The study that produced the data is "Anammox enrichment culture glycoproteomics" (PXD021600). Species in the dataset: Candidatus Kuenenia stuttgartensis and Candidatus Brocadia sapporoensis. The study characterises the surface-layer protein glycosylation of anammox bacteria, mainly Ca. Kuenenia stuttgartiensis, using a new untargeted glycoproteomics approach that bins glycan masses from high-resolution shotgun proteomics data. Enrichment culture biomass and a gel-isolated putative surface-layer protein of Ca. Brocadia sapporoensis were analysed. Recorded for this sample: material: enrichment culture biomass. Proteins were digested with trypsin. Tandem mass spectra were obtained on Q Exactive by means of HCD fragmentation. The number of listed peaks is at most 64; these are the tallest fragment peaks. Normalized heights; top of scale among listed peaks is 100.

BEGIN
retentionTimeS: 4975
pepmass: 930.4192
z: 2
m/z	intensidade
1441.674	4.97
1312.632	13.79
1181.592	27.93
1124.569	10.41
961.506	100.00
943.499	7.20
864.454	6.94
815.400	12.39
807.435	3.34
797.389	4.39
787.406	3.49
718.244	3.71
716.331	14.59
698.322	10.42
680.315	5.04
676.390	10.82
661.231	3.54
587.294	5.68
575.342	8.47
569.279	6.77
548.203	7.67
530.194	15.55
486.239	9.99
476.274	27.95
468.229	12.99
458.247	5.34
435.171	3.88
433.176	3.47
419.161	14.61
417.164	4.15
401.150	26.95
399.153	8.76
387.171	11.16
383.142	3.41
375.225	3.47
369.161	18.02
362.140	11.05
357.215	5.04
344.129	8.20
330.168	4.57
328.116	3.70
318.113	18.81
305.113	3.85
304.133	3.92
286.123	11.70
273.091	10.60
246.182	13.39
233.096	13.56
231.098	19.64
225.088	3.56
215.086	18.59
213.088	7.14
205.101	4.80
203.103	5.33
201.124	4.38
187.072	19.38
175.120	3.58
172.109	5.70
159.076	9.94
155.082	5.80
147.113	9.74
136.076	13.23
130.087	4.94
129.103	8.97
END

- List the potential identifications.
  DAMTEMGYPGMTVTEVK
Posterior probability: 99%

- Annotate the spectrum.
  m/z 147.113: y1
m/z 246.182: y2
m/z 375.225: y3
m/z 476.274: y4
m/z 575.342: y5
m/z 676.390: y6
m/z 807.435: y7
m/z 864.454: y8
m/z 961.506: y9
m/z 1124.569: y10
m/z 1181.592: y11
m/z 1312.632: y12
m/z 1441.674: y13
m/z 187.072: b2
m/z 318.113: b3
m/z 419.161: b4
m/z 548.203: b5
m/z 129.103: y1-H2O
m/z 130.087: y1-NH3
m/z 357.215: y3-H2O
m/z 943.499: y9-H2O
m/z 401.150: b4-H2O
m/z 530.194: b5-H2O
m/z 661.231: b6-H2O
m/z 159.076: a2
m/z 155.082: int PG
m/z 201.124: int TV
m/z 203.103: int TE-CO
m/z 205.101: int MT-CO
m/z 213.088: int TE-H2O
m/z 215.086: int MT-H2O
m/z 231.098: int TE
m/z 233.096: int MT
m/z 286.123: int PGM
m/z 304.133: int AMT
m/z 330.168: int VTE
m/z 344.129: int MTE-H2O
m/z 362.140: int MTE
m/z 387.171: int PGMT
m/z 433.176: int AMTE
m/z 486.239: int PGMTV
m/z 136.076: imm. Y

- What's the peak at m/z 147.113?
  The ion y1 gives the peak at m/z 147.113; it corresponds to the last residue (K), charge 1+.

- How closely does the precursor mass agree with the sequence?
  The expected m/z is 930.4148, making the error +4.7 ppm.

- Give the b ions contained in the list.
  b2, b3, b4 and b5.

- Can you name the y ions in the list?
  y1, y2, y3, y4, y5, y6, y7, y8, y9, y10, y11, y12 and y13.